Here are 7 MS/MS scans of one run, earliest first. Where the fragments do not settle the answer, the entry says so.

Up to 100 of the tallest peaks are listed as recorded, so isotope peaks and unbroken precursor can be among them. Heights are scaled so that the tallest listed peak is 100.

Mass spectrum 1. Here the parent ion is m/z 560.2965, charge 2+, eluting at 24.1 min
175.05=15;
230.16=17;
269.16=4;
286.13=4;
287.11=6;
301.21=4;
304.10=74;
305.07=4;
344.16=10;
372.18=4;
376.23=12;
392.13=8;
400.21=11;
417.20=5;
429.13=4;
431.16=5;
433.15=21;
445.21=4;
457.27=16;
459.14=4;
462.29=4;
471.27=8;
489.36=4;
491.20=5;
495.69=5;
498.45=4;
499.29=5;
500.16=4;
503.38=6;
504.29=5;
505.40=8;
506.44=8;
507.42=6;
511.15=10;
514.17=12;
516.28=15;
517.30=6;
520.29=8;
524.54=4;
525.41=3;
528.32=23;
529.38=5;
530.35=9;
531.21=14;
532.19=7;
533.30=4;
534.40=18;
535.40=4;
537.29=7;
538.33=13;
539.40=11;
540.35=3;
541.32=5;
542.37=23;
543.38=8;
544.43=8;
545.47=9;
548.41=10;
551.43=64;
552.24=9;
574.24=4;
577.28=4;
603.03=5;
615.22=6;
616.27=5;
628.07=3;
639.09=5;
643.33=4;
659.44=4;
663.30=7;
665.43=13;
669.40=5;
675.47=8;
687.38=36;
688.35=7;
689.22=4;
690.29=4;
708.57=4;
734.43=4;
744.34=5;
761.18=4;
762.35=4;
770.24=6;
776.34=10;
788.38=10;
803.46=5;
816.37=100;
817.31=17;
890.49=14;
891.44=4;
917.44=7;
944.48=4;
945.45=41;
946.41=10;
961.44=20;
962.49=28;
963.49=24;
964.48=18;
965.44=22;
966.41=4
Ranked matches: {"(tmt)-NLTEEER": "weak, 60%"}
Explained peaks: [(175.05, "y1"), (286.13, "y2-H2O"), (287.11, "y2-NH3"), (304.10, "y2"), (344.16, "b1"), (433.15, "y3"), (457.27, "b2"), (530.35, "a3"), (541.32, "b3-NH3"), (551.43, "p-H2O²⁺"), (663.30, "y5"), (669.40, "b4-H2O"), (687.38, "b4"), (688.35, "b4+i"), (776.34, "y6"), (788.38, "a5"), (816.37, "b5"), (817.31, "b5+i"), (917.44, "a6"), (945.45, "b6"), (946.41, "b6+i")]

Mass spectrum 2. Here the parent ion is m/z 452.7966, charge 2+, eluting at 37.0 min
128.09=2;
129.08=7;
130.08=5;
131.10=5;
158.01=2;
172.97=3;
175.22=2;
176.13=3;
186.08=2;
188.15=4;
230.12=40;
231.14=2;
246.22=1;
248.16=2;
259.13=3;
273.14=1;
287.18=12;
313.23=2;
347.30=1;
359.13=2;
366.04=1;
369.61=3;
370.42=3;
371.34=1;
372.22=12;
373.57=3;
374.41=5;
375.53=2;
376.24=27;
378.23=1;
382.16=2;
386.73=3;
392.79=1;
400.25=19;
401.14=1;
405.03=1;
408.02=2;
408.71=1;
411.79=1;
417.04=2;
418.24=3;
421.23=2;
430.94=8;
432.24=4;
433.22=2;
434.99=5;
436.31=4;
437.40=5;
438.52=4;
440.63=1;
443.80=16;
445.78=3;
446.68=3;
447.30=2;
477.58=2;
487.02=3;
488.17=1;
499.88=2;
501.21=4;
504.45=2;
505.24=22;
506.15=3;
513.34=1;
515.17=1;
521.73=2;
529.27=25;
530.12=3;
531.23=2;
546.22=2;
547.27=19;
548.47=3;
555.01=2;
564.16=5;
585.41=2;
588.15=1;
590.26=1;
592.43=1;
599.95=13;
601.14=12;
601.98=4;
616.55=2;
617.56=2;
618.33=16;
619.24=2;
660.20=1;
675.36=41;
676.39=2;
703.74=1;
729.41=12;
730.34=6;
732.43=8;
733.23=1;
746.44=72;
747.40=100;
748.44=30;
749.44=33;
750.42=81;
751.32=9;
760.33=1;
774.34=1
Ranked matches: unknown

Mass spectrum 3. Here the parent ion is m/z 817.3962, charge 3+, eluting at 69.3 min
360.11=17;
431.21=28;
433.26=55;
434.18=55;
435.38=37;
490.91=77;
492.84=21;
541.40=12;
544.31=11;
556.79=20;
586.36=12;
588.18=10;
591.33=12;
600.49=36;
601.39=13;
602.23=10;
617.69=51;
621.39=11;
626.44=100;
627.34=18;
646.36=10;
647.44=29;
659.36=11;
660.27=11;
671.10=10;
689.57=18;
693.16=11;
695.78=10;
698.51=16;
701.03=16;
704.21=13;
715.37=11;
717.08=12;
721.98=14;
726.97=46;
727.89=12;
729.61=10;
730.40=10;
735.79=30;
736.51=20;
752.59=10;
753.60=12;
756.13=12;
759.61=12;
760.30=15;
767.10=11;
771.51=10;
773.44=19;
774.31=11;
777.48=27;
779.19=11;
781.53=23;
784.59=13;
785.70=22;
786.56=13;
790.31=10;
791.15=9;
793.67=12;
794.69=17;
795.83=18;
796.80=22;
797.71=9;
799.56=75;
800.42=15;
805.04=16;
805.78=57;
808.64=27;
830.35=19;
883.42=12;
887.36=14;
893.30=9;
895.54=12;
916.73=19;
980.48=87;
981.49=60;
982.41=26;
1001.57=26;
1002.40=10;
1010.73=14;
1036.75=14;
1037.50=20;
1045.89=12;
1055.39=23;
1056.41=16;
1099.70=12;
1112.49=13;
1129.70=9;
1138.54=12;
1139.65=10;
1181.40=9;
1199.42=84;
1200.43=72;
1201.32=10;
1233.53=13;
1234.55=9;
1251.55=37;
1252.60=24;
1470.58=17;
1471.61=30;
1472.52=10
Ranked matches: no confident match

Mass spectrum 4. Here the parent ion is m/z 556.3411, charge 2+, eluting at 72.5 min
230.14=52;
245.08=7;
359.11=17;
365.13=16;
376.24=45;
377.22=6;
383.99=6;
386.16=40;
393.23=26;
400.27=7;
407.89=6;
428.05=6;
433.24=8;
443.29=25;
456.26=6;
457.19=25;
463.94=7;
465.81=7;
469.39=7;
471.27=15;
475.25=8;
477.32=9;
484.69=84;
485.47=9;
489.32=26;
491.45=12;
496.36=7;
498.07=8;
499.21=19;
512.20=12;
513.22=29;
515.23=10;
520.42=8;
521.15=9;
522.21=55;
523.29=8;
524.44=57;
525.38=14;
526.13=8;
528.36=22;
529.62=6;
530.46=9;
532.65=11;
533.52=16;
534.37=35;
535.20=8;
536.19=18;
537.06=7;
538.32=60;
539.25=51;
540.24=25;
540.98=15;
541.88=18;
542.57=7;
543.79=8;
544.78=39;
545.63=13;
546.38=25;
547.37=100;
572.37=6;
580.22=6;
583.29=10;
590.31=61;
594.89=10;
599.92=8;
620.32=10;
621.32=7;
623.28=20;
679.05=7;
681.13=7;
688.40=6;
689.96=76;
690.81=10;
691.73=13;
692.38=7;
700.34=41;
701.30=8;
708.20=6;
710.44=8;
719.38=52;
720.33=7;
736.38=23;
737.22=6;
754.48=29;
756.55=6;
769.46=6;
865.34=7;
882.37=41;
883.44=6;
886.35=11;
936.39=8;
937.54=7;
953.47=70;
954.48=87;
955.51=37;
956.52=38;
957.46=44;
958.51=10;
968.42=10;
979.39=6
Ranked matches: unidentified

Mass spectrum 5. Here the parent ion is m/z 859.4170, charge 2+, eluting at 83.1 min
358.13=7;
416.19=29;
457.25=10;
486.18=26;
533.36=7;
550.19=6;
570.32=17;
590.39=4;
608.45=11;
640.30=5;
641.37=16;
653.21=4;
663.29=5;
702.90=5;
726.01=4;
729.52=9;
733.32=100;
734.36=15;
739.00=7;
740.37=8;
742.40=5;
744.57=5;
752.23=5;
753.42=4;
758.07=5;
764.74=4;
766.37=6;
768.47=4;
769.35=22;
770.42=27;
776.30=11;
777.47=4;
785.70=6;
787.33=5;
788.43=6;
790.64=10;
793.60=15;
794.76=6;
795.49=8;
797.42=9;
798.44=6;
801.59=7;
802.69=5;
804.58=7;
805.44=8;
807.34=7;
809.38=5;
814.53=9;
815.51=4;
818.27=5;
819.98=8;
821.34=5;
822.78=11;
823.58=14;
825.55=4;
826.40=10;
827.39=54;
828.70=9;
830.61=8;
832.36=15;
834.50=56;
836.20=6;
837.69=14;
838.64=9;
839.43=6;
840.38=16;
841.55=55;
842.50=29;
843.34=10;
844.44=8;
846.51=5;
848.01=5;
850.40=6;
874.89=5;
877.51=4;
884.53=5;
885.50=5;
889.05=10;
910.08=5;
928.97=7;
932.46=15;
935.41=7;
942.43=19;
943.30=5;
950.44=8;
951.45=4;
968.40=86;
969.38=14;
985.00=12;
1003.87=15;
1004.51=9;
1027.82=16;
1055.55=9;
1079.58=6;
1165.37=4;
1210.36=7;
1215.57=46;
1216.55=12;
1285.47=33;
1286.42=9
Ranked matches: unassigned

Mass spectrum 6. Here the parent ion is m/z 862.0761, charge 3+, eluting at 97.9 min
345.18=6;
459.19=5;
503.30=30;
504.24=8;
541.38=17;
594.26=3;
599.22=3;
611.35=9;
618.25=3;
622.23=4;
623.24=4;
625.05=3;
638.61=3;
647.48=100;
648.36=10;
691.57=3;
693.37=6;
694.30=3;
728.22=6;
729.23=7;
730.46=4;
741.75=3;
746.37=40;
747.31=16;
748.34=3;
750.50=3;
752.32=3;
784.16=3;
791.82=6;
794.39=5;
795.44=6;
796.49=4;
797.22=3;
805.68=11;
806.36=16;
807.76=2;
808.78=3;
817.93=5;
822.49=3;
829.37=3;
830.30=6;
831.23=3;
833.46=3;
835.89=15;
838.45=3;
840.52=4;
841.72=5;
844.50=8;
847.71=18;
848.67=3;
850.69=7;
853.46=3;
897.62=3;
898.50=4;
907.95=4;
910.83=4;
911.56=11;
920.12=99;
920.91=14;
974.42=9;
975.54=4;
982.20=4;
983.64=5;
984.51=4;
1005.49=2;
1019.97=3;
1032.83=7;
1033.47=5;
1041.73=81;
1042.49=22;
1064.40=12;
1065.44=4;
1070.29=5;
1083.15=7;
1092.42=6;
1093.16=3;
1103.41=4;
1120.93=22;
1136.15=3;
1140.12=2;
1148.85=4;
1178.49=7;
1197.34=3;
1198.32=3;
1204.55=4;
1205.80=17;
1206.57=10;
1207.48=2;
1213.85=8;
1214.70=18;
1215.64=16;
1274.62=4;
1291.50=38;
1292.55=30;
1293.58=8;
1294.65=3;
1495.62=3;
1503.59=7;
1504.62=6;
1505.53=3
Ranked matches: unidentified

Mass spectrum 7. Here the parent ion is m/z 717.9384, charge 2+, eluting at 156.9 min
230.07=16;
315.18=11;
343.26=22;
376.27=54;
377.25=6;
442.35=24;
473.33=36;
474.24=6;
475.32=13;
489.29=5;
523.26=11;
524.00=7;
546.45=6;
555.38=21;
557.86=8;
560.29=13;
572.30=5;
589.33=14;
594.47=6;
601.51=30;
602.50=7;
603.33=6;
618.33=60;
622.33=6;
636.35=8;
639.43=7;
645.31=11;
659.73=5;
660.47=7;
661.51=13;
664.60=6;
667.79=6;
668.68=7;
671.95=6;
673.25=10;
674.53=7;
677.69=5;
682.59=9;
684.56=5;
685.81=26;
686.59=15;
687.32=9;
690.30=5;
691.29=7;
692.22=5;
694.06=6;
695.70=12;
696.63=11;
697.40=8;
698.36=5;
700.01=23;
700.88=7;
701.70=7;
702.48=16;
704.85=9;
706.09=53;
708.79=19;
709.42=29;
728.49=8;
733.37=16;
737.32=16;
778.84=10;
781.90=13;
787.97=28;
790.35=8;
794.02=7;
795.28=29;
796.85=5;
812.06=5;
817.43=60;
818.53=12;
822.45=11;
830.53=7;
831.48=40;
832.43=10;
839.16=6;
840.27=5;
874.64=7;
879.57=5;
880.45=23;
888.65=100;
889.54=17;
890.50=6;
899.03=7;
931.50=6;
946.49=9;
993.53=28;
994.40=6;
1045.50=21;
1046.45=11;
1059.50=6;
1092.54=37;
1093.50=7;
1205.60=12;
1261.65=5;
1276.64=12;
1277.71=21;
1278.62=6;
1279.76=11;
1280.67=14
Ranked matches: {"(tmt)-IVLFDNQK(tmt)": "strong, 95%"}
Explained peaks: [(315.18, "a1"), (343.26, "b1"), (376.27, "y1"), (377.25, "y1+i"), (442.35, "b2"), (555.38, "b3"), (618.33, "y3"), (684.56, "b4-H2O"), (702.48, "b4"), (708.79, "p-H2O²⁺"), (733.37, "y4"), (817.43, "b5"), (818.53, "b5+i"), (880.45, "y5"), (931.50, "b6"), (993.53, "y6"), (994.40, "y6+i"), (1059.50, "b7"), (1092.54, "y7"), (1093.50, "y7+i")]

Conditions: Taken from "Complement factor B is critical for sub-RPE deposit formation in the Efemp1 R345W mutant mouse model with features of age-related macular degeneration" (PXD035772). The sample is from Mus musculus. The protein sample was treated with trypsin for digestion. The fragmentation method was CID, and the measurements were made on Orbitrap Fusion Lumos. Fragment masses are of low resolution, good to about 0.5 m/z.